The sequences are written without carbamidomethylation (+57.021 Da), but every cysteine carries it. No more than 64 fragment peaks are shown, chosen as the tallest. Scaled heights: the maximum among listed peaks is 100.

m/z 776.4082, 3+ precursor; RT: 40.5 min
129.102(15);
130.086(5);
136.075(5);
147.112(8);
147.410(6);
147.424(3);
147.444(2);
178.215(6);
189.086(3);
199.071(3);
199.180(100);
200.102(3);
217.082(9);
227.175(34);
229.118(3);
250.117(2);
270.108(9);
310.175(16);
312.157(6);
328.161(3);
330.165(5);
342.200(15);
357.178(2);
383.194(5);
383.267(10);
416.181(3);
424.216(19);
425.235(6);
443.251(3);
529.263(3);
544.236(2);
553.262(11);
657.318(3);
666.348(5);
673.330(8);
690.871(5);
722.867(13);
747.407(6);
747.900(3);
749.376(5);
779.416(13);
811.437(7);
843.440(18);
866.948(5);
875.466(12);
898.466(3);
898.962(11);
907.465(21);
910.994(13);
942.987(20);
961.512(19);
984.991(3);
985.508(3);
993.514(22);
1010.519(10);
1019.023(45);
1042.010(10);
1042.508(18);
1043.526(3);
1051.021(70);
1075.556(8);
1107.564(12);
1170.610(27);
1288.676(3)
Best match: LLDTAQQIVYRNVM[Oxidation]LENYK
Est. probability: 0.99
Mods: oxidation on M14
Monoisotopic mass: 2326.1991 Da
Explained intensity: 87%
Cleavages seen: 14 of 18
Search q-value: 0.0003
Observed mass: 2326.203 Da
Stretches of unproven order: Y10-M14
Assignments:
129.102(15) y1-H2O;
130.086(5) y1-NH3;
136.075(5) Imm-Y;
147.112(8) y1;
147.410(6) unassigned;
147.424(3) unassigned;
147.444(2) unassigned;
178.215(6) unassigned;
189.086(3) int. DT-CO;
199.071(3) int. DT-H2O;
199.180(100) a2;
200.102(3) int. AQ;
217.082(9) int. DT;
227.175(34) b2;
229.118(3) int. LD;
250.117(2) unassigned;
270.108(9) unassigned;
310.175(16) y2;
312.157(6) int. LDT-H2O;
328.161(3) int. AQQ;
330.165(5) int. LDT;
342.200(15) b3;
357.178(2) int. LEN;
383.194(5) unassigned;
383.267(10) unassigned;
416.181(3) int. DTAQ;
424.216(19) y3;
425.235(6) b4-H2O;
443.251(3) b4;
529.263(3) unassigned;
544.236(2) unassigned;
553.262(11) y4;
657.318(3) unassigned;
666.348(5) y5;
673.330(8) y10++;
690.871(5) y11-CH4SO++;
722.867(13) y11++;
747.407(6) y12-CH4SO++;
747.900(3) y12-CH4SO++ isotope;
749.376(5) y6-CH4SO;
779.416(13) y12++;
811.437(7) y13-CH4SO++;
843.440(18) y13++;
866.948(5) unassigned;
875.466(12) y14-CH4SO++;
898.466(3) y14-H2O++;
898.962(11) y14-NH3++;
907.465(21) y14++;
910.994(13) y15-CH4SO++;
942.987(20) y15++;
961.512(19) y16-CH4SO++;
984.991(3) y16-NH3++;
985.508(3) y16-NH3++ isotope;
993.514(22) y16++;
1010.519(10) unassigned;
1019.023(45) y17-CH4SO++;
1042.010(10) y17-H2O++;
1042.508(18) y17-NH3++;
1043.526(3) unassigned;
1051.021(70) y17++;
1075.556(8) y18-CH4SO++;
1107.564(12) y18++;
1170.610(27) unassigned;
1288.676(3) unassigned

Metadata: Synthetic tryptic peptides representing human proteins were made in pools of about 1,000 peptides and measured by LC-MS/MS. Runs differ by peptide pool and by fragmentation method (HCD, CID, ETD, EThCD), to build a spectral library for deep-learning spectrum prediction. Experimental condition: run type: standard; material: synthetic tryptic peptide pool. Spectra were recorded on Orbitrap Fusion ETD using HCD fragmentation. The peptides are synthetic standards.